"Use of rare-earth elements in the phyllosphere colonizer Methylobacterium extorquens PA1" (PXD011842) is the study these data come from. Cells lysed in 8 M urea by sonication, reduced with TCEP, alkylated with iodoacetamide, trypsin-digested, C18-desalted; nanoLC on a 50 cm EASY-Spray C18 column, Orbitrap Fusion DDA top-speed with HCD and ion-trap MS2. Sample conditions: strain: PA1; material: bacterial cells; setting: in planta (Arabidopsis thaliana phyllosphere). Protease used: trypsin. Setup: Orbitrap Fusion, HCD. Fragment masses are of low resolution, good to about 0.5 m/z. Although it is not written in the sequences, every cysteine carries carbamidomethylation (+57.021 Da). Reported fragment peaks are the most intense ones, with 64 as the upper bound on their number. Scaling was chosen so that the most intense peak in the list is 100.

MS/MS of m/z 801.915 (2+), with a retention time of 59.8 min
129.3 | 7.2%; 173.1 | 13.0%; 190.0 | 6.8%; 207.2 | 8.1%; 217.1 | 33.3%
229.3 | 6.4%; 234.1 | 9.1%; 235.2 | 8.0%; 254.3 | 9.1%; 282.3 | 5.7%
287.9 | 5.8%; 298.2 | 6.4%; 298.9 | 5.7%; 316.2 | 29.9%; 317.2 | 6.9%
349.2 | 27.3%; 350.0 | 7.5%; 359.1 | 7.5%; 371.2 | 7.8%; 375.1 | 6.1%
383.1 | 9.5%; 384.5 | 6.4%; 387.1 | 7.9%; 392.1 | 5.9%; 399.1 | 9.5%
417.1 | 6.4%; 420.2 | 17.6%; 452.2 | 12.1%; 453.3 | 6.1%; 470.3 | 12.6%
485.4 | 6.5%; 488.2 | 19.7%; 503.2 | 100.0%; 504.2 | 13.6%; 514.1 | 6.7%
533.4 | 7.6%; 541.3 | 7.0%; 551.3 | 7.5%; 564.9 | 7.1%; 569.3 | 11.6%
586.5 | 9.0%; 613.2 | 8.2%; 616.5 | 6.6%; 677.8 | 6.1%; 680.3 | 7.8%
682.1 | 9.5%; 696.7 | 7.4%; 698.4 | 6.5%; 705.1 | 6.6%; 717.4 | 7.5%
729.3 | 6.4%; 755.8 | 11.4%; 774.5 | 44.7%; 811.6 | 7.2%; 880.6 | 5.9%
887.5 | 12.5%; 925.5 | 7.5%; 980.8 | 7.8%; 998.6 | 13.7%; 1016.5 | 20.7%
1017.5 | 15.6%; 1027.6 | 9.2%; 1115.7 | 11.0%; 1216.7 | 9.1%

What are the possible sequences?
SEVATVELGTLPGDSK
Reliability: high, 99%

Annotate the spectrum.
b2 (217.1), y2 (234.1), b3-18 (298.2), b3 (316.2), y3 (349.2), y3+i (350.0), a4 (359.1), b4 (387.1), b5-18 (470.3), y5-18 (485.4), b5 (488.2), y5 (503.2), y5+i (504.2), b6-18 (569.3), y6 (616.5), b7-18 (698.4), y7 (717.4), y8 (774.5), b8-18 (811.6), y9 (887.5), y10-18 (998.6), y10 (1016.5), y10+i (1017.5), y11 (1115.7), y12 (1216.7)